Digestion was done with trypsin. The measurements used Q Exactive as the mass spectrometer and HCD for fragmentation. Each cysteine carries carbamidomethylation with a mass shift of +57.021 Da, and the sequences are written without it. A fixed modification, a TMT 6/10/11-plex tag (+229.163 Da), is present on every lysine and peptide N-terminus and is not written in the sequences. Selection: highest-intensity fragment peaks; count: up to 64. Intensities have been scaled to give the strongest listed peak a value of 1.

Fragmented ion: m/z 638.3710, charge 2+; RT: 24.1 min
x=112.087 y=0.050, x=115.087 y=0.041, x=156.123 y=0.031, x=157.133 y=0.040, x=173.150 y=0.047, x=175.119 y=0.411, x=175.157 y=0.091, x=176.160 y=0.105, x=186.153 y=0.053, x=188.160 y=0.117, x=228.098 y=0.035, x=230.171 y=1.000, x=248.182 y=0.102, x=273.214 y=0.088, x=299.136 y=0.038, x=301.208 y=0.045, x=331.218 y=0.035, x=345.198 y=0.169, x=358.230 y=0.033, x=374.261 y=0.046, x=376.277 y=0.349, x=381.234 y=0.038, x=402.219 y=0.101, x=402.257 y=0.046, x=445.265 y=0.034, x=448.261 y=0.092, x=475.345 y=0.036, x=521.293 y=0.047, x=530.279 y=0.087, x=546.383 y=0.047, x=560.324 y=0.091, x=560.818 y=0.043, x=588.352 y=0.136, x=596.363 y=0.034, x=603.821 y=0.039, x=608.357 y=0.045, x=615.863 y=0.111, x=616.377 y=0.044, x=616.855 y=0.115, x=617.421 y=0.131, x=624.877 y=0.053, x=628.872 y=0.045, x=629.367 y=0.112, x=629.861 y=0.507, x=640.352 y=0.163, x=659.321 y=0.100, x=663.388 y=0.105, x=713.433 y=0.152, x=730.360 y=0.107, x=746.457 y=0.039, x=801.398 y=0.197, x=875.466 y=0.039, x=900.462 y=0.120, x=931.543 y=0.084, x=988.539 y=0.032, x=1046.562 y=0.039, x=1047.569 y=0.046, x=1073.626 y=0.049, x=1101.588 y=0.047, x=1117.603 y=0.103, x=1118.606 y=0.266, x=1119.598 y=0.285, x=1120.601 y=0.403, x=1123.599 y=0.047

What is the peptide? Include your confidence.
DGQEAAVK 99%

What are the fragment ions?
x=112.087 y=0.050 [?], x=115.087 y=0.041 [?], x=156.123 y=0.031 [?], x=157.133 y=0.040 [?], x=173.150 y=0.047 [?], x=175.119 y=0.411 [?], x=175.157 y=0.091 [?], x=176.160 y=0.105 [?], x=186.153 y=0.053 [?], x=188.160 y=0.117 [?], x=228.098 y=0.035 [?], x=230.171 y=1.000 [intact tag], x=248.182 y=0.102 [?], x=273.214 y=0.088 [?], x=299.136 y=0.038 [?], x=301.208 y=0.045 [?], x=331.218 y=0.035 [?], x=345.198 y=0.169 [b1], x=358.230 y=0.033 [?], x=374.261 y=0.046 [?], x=376.277 y=0.349 [y1], x=381.234 y=0.038 [?], x=402.219 y=0.101 [b2], x=402.257 y=0.046 [?], x=445.265 y=0.034 [?], x=448.261 y=0.092 [?], x=475.345 y=0.036 [y2], x=521.293 y=0.047 [?], x=530.279 y=0.087 [b3], x=546.383 y=0.047 [y3], x=560.324 y=0.091 [?], x=560.818 y=0.043 [?], x=588.352 y=0.136 [?], x=596.363 y=0.034 [?], x=603.821 y=0.039 [?], x=608.357 y=0.045 [?], x=615.863 y=0.111 [?], x=616.377 y=0.044 [?], x=616.855 y=0.115 [?], x=617.421 y=0.131 [y4], x=624.877 y=0.053 [?], x=628.872 y=0.045 [?], x=629.367 y=0.112 [precursor-H2O++], x=629.861 y=0.507 [precursor-NH3++], x=640.352 y=0.163 [?], x=659.321 y=0.100 [b4], x=663.388 y=0.105 [?], x=713.433 y=0.152 [?], x=730.360 y=0.107 [b5], x=746.457 y=0.039 [y5], x=801.398 y=0.197 [b6], x=875.466 y=0.039 [?], x=900.462 y=0.120 [b7], x=931.543 y=0.084 [y7], x=988.539 y=0.032 [?], x=1046.562 y=0.039 [?], x=1047.569 y=0.046 [?], x=1073.626 y=0.049 [?], x=1101.588 y=0.047 [?], x=1117.603 y=0.103 [?], x=1118.606 y=0.266 [?], x=1119.598 y=0.285 [?], x=1120.601 y=0.403 [?], x=1123.599 y=0.047 [?]

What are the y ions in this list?
y1, y2, y3, y4, y5 and y7.

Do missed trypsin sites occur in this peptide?
No missed sites.

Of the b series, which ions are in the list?
b1, b2, b3, b4, b5, b6 and b7.